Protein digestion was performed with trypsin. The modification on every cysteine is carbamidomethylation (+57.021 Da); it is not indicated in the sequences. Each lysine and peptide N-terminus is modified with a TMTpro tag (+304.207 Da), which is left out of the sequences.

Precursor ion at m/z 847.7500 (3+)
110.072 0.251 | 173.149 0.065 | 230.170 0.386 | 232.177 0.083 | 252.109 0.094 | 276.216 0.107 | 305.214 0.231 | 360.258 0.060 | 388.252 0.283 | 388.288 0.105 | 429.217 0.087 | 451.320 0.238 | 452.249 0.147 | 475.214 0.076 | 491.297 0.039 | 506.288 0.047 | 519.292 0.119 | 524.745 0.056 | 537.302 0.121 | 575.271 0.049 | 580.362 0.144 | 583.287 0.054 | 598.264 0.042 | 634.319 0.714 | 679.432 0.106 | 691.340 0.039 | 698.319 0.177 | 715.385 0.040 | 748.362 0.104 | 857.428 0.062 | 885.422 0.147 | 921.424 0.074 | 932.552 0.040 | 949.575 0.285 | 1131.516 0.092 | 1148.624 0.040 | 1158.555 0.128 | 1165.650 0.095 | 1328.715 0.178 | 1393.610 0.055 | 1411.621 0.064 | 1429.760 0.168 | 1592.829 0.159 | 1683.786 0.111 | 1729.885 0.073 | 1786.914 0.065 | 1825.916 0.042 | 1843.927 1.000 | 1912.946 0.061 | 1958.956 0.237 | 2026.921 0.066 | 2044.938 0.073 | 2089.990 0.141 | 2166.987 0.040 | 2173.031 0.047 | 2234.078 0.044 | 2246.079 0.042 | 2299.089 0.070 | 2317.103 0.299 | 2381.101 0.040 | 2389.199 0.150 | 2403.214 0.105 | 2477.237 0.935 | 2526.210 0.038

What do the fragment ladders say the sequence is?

The precursor sits at m/z 847.7500 with charge 3+, so the neutral mass is 2540.228 Da.

The y ions, taken from the C-terminus, build up from water plus a proton (19.018):
y1 451.320: +432.302 = K(+304.21)
y2 580.362: +129.042 = E
y3 679.432: +99.070 = V
y5 949.575: +270.143 = a gap, perhaps N + R
y7 1165.650: +216.075 = a gap, perhaps D + T, or E + S
y8 1328.715: +163.065 = Y
y9 1429.760: +101.045 = T
y10 1592.829: +163.069 = Y
y11 1729.885: +137.056 = H
y12 1786.914: +57.029 = G
y13 1843.927: +57.013 = G
y14 1958.956: +115.029 = possibly D
y15 2089.990: +131.034 = M
Delta mass, final y ion to intact peptide (MH+): 451.25 = M(+15.99) with the terminal +304.21

b series, reading in from the N-terminus, initial value a proton (1.007):
b1 452.249: +451.242 = M(+15.99) with the terminal +304.21
b2 583.287: +131.038 = M
b3 698.319: +115.032 = possibly D

Together the steps give M(ox)M[115.032 Da]GGHYTY[216.075 Da][270.143 Da]VEK, with each open stretch written as its mass.

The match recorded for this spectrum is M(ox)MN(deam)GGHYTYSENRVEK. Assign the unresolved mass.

115.032: N(deam), 115.027 by calculation
216.075: SE, 216.075 by calculation
270.143: NR, 270.144 by calculation
The whole peptide comes to 2540.228 Da, against 2540.228 measured.

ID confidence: 98%
Fragment assignments:
451.32  y1 +K
580.36  y2 +E
679.43  y3 +V
949.58  y5 +NR
1165.65  y7 +SE
1328.72  y8 +Y
1429.76  y9 +T
715.39  y9++
1592.83  y10 +Y
1729.89  y11 +H
1786.91  y12 +G
1843.93  y13 +G
1958.96  y14 +N(deam)
2089.99  y15 +M
452.25  b1 +M(ox)
583.29  b2 +M
698.32  b3 +N(deam)
475.21  b6++ +GGH
932.55  y5-NH3
1148.62  y7-NH3
1825.92  y13-H2O
519.29  b2-CH4SO
634.32  b3-CH4SO
691.34  b4-CH4SO
748.36  b5-CH4SO
885.42  b6-CH4SO
598.26  b8-H2O++
2026.92  b15-CH4SO
252.11  internal GGH
110.07  Imm-H
305.21  cleaved tag